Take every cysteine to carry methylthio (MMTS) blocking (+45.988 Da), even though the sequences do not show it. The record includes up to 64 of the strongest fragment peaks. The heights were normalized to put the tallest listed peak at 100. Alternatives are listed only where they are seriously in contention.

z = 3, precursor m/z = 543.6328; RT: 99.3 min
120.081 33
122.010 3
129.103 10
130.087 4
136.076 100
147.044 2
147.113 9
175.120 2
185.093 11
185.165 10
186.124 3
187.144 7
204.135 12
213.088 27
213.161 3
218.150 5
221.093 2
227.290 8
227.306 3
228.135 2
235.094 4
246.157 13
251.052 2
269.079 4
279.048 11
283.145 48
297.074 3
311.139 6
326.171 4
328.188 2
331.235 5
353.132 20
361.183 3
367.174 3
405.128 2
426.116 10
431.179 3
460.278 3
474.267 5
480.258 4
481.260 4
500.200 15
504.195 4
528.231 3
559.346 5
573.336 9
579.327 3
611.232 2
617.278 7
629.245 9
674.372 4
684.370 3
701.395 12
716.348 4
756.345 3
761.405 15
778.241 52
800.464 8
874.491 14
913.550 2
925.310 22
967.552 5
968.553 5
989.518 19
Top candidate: VIDSSDVIVQVIDAR 90%
Molecular formula: C70H121N19O25; Monoisotopic mass: 1627.8781 Da; Mass error: -0.9 ppm; Intensity explained: 13%; Bonds covered: 11 of 14; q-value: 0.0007; Precursor neutral mass: 1627.877 Da; Order taken from the database: V1-I2, S4-D6
What each peak is: 246.157 -> y(2) | 701.395 -> y(6) | 185.165 -> a(2) | 573.336 -> y(5) | 800.464 -> y(7) | 617.278 -> b(6) | 474.267 -> y(4) | 716.348 -> b(7) | 684.370 -> y(6)-NH3 | 213.161 -> b(2) | 361.183 -> y(3) | 175.120 -> y(1) | 913.550 -> y(8) | 328.188 -> b(3)

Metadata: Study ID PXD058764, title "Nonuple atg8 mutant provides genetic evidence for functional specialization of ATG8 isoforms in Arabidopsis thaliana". Sample: Arabidopsis thaliana. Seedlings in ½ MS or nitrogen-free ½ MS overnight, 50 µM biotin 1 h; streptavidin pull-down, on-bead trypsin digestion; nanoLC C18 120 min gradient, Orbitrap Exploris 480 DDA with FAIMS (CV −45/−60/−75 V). Sample conditions: strain: Col-0; material: seedlings, 7-day-old; extract: streptavidin pull-down of biotinylated proteins, on-bead trypsin digest. Digest: trypsin. Instrument used: Orbitrap Exploris 480. Fragmentation used: HCD.